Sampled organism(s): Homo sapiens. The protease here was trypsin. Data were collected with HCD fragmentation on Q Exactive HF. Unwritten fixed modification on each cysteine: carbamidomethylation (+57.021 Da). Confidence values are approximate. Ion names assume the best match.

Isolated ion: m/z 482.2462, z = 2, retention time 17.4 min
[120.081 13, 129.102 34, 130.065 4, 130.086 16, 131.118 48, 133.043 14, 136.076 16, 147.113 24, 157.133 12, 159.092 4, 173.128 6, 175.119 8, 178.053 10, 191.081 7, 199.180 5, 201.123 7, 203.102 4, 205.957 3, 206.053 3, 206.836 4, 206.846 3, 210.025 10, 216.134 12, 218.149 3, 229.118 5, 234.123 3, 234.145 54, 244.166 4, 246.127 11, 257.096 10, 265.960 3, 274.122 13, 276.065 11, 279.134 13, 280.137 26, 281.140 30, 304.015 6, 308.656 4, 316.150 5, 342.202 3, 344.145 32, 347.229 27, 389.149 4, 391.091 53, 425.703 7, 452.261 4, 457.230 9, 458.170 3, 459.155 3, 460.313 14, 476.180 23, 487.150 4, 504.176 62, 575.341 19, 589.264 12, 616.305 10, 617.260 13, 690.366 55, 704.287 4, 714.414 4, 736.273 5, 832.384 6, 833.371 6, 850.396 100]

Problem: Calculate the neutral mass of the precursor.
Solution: The expression (m/z − 1.00728) × 2 evaluates to 962.478 Da.

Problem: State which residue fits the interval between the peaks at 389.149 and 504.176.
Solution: gap=115.027; residue=aspartate (D); residue mass=115.027

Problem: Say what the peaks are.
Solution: {"y1-18": 129.102, "y1-17": 130.086, "imm. C(cam)": 133.043, "y1": 147.113, "IS-28 internal": 173.128, "IS internal": 201.123, "y2-18": 216.134, "DL internal": 229.118, "y2": 234.145, "a2": 246.127, "b2": 274.122, "CD internal": 276.065, "DLI internal": 342.202, "DDL internal": 344.145, "y3": 347.229, "b3": 389.149, "CDD internal": 391.091, "y7^2": 425.703, "DDLI internal": 457.230, "y4": 460.313, "a4": 476.180, "b4": 504.176, "y5": 575.341, "a5": 589.264, "b5": 617.260, "y6": 690.366, "y7-18": 832.384, "y7-17": 833.371, "y7": 850.396}

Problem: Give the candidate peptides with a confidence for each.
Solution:
1) ICDDLISK (0.99)

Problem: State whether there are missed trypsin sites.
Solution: No, none.